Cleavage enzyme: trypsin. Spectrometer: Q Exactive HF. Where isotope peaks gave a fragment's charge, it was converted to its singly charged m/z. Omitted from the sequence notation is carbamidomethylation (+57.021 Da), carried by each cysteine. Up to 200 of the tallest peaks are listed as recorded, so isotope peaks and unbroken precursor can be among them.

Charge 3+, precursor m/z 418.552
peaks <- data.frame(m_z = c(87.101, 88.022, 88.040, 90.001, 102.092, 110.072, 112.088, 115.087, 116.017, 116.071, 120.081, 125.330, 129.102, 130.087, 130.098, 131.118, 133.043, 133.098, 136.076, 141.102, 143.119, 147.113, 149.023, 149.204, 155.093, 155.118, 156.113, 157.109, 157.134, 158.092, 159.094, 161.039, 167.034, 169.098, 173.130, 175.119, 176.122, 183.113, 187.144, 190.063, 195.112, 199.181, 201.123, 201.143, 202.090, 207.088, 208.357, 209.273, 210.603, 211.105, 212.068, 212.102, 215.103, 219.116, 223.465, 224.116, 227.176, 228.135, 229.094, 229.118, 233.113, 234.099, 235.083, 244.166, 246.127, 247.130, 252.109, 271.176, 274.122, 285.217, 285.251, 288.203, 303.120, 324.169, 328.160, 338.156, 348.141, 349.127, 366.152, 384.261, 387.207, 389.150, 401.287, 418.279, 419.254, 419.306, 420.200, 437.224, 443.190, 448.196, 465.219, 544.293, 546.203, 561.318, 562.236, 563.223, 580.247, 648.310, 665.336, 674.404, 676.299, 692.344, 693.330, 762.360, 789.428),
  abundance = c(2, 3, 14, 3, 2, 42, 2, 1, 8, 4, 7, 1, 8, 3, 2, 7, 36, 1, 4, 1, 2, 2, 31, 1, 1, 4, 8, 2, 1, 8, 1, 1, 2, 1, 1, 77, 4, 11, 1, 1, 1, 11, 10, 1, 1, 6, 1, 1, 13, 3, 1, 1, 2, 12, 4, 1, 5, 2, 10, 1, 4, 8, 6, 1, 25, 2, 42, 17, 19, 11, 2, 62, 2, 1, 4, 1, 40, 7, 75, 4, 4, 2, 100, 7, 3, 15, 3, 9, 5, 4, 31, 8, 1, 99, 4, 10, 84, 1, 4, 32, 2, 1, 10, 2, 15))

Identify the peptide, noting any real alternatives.
HNNVDLCIIR
Posterior probability: 0.99

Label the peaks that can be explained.
401.29 [y3]; 561.32 [y4]; 580.25 [b5]; 175.12 [y1]; 366.15 [b3]; 288.20 [y2]; 110.07 [imm. H]; 252.11 [b2]; 348.14 [b3-H2O]; 133.04 [imm. C(cam)]; 674.40 [y5]; 465.22 [b4]; 246.13 [internal LC-CO]; 274.12 [internal LC]; 271.18 [y2-NH3]; 789.43 [y6]; 88.04 [imm. D]; 199.18 [internal II-CO]; 693.33 [b6]; 201.12 [internal DL-CO]; 229.09 [internal NN]; 563.22 [b5-NH3]; 437.22 [a4]; 158.09 [y1-NH3]; 544.29 [y4-NH3]; 234.10 [b2-H2O]; 349.13 [b3-NH3]; 235.08 [b2-NH3]; 227.18 [internal II]; 443.19 [internal NNVD]; 328.16 [internal NNV]; 562.24 [b5-H2O]; 665.34 [a6]; 233.11 [b4(2+)]; 176.12 [y1+i]; 387.21 [internal LCI]; 448.20 [b4-NH3]; 384.26 [y3-NH3]; 112.09 [imm. R-NH3]; 247.13 [internal LC-CO+i]; 389.15 [internal DLC]; 157.11 [y1-H2O]; 215.10 [internal VD]; 676.30 [b6-NH3]; 338.16 [a3]; 224.12 [a2]; 159.09 [y1-NH3+i]; 229.12 [internal DL]

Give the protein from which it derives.
Isocitrate dehydrogenase [NAD] subunit 1, mitochondrial (BJF96_g6384, A0A2J8BZZ0), residues 154 to 163.

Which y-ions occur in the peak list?
y1, y2, y3, y4, y5 and y6.

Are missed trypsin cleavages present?
It has none.

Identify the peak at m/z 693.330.
m/z 693.330: b6, the first 6 residues (HNNVDL), charge 1+.